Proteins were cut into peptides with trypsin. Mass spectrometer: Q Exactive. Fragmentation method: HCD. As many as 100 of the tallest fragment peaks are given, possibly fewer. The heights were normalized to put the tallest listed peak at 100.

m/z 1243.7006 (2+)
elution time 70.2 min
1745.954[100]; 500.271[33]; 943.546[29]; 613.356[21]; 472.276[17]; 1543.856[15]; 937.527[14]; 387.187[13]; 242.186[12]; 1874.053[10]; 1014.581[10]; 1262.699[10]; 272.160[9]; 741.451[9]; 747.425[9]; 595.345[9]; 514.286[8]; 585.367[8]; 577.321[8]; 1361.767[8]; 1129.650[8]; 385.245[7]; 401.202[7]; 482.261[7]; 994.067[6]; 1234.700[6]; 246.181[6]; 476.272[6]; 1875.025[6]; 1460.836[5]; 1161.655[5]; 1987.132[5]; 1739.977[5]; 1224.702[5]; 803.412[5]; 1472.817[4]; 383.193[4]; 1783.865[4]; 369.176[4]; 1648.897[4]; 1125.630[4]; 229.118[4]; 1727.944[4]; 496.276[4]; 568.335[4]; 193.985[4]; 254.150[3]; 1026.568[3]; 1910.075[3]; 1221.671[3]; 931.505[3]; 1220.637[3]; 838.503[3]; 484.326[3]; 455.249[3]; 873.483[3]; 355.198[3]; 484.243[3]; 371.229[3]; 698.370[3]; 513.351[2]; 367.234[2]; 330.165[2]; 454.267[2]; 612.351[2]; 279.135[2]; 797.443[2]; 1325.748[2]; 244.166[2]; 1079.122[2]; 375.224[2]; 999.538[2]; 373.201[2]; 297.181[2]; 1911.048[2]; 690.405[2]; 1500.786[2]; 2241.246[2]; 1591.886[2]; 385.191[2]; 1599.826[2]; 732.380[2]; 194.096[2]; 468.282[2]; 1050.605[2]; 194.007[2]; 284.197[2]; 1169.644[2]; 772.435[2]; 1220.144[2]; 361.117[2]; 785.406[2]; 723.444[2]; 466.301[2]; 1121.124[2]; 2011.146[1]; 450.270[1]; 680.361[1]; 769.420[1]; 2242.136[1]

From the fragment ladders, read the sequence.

Charge 2+ and m/z 1243.7006 put the neutral mass of the precursor at 2485.387 Da.

The y-ion series, read from the C-terminus, with a start of 19.018 (water plus a proton):
y2 246.181: +227.163 = a gap that could be K + V
y3 375.224: +129.043 = E
y4 476.272: +101.048 = T
y5 577.321: +101.049 = T
y6 690.405: +113.084 = L/I
y7 747.425: +57.020 = G
y9 943.546: +196.121 = a gap that could be P + V
y10 1014.581: +71.035 = A
y11 1161.655: +147.074 = F
y12 1262.699: +101.044 = T
y13 1361.767: +99.068 = V
y14 1460.836: +99.069 = V
y15 1591.886: +131.050 = M
y16 1648.897: +57.011 = G
y17 1745.954: +97.057 = P
y18 1874.053: +128.099 = K
y19 1987.132: +113.079 = L/I
From the end of the y ladder to the whole peptide (MH+): 499.26 = a gap that this step does not resolve

b ladder (N-terminus first), start = proton (1.007):
b2 229.118: +228.111 = a gap that could be D + L/I, or E + V, or M + P
b3 330.165: +101.047 = T
b4 387.187: +57.022 = G
b5 500.271: +113.084 = L/I
b6 613.356: +113.085 = L/I
b7 741.451: +128.095 = K
b8 838.503: +97.052 = P
b10 1026.568: +188.065 = a gap that could be G + M, or S + T
b11 1125.630: +99.062 = V
b12 1224.702: +99.072 = V
b13 1325.748: +101.046 = T
b14 1472.817: +147.069 = F
b15 1543.856: +71.039 = A
b17 1739.977: +196.121 = a gap that could be P + V
b19 1910.075: +170.098 = a gap that could be A + V, or G + L/I

So far the sequence reads <228.111>TGLLKPGMVVTFA<196.121>GLTTE<227.163>, with masses in place of the unread parts. Read L as L or I.

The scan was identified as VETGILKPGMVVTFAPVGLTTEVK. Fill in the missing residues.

228.111: VE, 228.111 by calculation
196.121: PV, 196.121 by calculation
227.163: VK, 227.163 by calculation
Peptide mass: 2485.387 Da (calculated).

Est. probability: 99%
Assigned peaks: y(2)+ (246.181), y(3)+ (375.224), y(4)+ (476.272), y(5)+ (577.321), y(6)+ (690.405), y(7)+ (747.425), y(9)+ (943.546), y(10)+ (1014.581), y(11)+ (1161.655), y(12)+ (1262.699), y(13)+ (1361.767), y(14)+ (1460.836), y(15)+ (1591.886), y(16)+ (1648.897), y(17)+ (1745.954), y(17)++ (873.483), y(18)+ (1874.053), y(18)++ (937.527), y(19)+ (1987.132), y(19)++ (994.067), y(20)++ (1050.605), y(21)++ (1079.122), y(22)++ (1129.650), b(2)+ (229.118), b(3)+ (330.165), b(4)+ (387.187), b(5)+ (500.271), b(6)+ (613.356), b(7)+ (741.451), b(8)+ (838.503), b(10)+ (1026.568), b(11)+ (1125.630), b(12)+ (1224.702), b(13)+ (1325.748), b(14)+ (1472.817), b(15)+ (1543.856), b(15)++ (772.435), b(17)+ (1739.977), b(19)+ (1910.075), b(20)+ (2011.146), b(22)++ (1121.124), y(17)-H2O+ (1727.944), b(4)-H2O+ (369.176), b(5)-H2O+ (482.261), b(6)-H2O+ (595.345), b(7)-H2O+ (723.444), a(5)+ (472.276), prec-H2O++ (1234.700), LK internal (242.186), PVG internal (254.150), TGI internal (272.160), GIL internal (284.197), PVGL internal (367.234), VGLT internal (371.229), PGMV internal (385.191), TGIL internal (385.245), ETGI internal (401.202), PVGLT internal (468.282)